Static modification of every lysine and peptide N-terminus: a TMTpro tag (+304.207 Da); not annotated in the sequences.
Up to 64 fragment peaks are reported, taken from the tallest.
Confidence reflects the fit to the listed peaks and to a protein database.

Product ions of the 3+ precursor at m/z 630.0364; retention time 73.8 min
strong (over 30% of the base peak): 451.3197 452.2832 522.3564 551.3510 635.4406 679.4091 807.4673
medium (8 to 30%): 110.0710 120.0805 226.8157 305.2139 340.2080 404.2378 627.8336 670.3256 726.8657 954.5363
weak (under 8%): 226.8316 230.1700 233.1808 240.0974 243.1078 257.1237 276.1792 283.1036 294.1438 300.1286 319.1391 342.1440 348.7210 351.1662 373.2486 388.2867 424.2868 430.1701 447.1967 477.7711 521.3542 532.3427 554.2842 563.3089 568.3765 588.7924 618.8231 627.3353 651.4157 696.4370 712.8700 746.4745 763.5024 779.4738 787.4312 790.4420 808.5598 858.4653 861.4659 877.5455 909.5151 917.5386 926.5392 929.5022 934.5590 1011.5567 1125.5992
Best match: FVQQFGNQLAK
Probability correct: 0.99
Elemental formula: C75[13C]14H140N18[15N]4O22
Theoretical neutral mass: 1887.0864 Da
Share of listed intensity explained: 72%
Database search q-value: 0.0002
Observed mass: 1887.087 Da
Order taken from the database: none
Peak annotations: y2 522.3564; b2 551.3510; b3 679.4091; y1 451.3197; b4 807.4673; b1 452.2832; y3 635.4406; imm(F) 120.0805; b5 954.5363; tag ion 305.2139; a4 779.4738; a1 424.2868; b6 1011.5567; internal FGN 319.1391; a3 651.4157; internal QFGN 447.1967; internal NQ 243.1078; y4-17 746.4745; internal GNQ 300.1286; b7 1125.5992; y4 763.5024; y6-17 917.5386; internal QQ 257.1237; b4-17 790.4420; y6 934.5590; a5 926.5392; y5 877.5455

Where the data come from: Protein digestion was performed with trypsin. Note that the instrument was Orbitrap Fusion Lumos.